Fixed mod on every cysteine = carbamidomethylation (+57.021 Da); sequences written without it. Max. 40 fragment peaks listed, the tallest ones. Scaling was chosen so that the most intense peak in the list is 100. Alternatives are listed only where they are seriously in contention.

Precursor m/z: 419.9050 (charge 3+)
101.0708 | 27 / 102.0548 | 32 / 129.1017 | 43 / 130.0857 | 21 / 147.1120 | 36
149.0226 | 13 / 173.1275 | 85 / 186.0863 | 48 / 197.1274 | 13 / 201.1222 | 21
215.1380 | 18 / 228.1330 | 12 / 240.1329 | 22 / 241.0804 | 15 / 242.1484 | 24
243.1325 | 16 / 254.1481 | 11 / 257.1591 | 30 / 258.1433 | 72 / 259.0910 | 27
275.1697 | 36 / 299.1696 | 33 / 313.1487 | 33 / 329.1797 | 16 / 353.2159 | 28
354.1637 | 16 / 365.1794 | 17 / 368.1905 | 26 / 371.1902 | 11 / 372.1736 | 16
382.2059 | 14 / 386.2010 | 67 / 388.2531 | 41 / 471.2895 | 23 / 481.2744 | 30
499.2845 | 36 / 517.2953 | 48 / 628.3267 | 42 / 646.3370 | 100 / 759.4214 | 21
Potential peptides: {"TVQGLIEELQK": 0.99}
Mods: none
Chemical formula: C55H96N14O19
Theoretical neutral mass: 1256.6976 Da
Precursor error: -3.5 ppm
Matched intensity: 88%
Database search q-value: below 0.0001
Neutral mass: 1256.693 Da
Stretches of unproven order: T1-V2
Annotation:
101.0708 | 27 (immonium Q) / 102.0548 | 32 (immonium E) / 129.1017 | 43 (y1-H2O) / 130.0857 | 21 (y1-NH3) / 147.1120 | 36 (y1)
149.0226 | 13 (unknown) / 173.1275 | 85 (a2) / 186.0863 | 48 (internal-QG) / 197.1274 | 13 (unknown) / 201.1222 | 21 (b2)
215.1380 | 18 (internal-IE-CO) / 228.1330 | 12 (internal-VQ) / 240.1329 | 22 (unknown) / 241.0804 | 15 (internal-EE-H2O) / 242.1484 | 24 (internal-LQ)
243.1325 | 16 (internal-IE) / 254.1481 | 11 (unknown) / 257.1591 | 30 (y2-H2O) / 258.1433 | 72 (y2-NH3) / 259.0910 | 27 (internal-EE)
275.1697 | 36 (y2) / 299.1696 | 33 (internal-QGL) / 313.1487 | 33 (unknown) / 329.1797 | 16 (b3) / 353.2159 | 28 (unknown)
354.1637 | 16 (internal-IEE-H2O) / 365.1794 | 17 (unknown) / 368.1905 | 26 (b4-H2O) / 371.1902 | 11 (internal-ELQ) / 372.1736 | 16 (internal-IEE)
382.2059 | 14 (unknown) / 386.2010 | 67 (b4) / 388.2531 | 41 (y3) / 471.2895 | 23 (a5) / 481.2744 | 30 (b5-H2O)
499.2845 | 36 (b5) / 517.2953 | 48 (y4) / 628.3267 | 42 (y5-H2O) / 646.3370 | 100 (y5) / 759.4214 | 21 (y6)

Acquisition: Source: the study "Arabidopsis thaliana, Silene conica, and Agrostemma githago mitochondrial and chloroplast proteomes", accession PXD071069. Conditions of this sample: organism: Arabidopsis thaliana; strain: Col-0; material: purified chloroplasts from rosette leaves; time: about 9 weeks after sowing; medium: potting mix, short day (10 h light); extract: PreOmics iST lysis, S-trap tryptic digest. The digesting enzyme was trypsin. Precursors were fragmented using HCD; instrument: Q Exactive HF.